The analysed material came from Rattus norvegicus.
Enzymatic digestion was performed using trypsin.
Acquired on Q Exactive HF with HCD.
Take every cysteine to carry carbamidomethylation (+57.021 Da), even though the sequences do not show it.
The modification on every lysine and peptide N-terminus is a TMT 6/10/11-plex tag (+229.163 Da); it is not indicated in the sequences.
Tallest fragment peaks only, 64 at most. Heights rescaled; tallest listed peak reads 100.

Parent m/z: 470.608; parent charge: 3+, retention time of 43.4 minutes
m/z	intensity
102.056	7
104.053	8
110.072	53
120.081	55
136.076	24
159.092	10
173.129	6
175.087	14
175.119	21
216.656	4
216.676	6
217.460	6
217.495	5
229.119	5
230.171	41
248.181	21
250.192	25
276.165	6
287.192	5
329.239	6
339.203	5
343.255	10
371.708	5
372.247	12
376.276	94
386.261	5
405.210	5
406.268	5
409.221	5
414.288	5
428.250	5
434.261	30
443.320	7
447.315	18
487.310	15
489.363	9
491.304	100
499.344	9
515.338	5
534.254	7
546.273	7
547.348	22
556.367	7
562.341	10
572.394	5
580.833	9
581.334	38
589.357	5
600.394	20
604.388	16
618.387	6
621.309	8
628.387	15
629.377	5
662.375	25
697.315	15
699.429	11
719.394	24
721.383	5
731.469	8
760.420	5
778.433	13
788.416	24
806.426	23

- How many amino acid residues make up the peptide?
  It has 9 residues.

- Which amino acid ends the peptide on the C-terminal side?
  Lysine, i.e. K.

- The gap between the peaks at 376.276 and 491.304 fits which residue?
  The distance between the peaks is 115.028, which fits the residue mass of aspartate (D), 115.027.

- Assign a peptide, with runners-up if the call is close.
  {"GFLDGSLDK": 0.99}

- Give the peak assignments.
  * 491.30 = y2
* 376.28 = y1
* 120.08 = immonium F
* 230.17 = whole tag
* 434.26 = b2
* 662.38 = b4
* 788.42 = b6-H2O
* 719.39 = b5
* 806.43 = b6
* 547.35 = b3
* 604.39 = y3
* 778.43 = a6
* 406.27 = a2
* 287.19 = b1
* 229.12 = internal LD

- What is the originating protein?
  Cytochrome P450 20A1 (Cyp20a1, Q6P7D4), residues 208 to 216.

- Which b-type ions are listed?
  b1, b2, b3, b4, b5 and b6.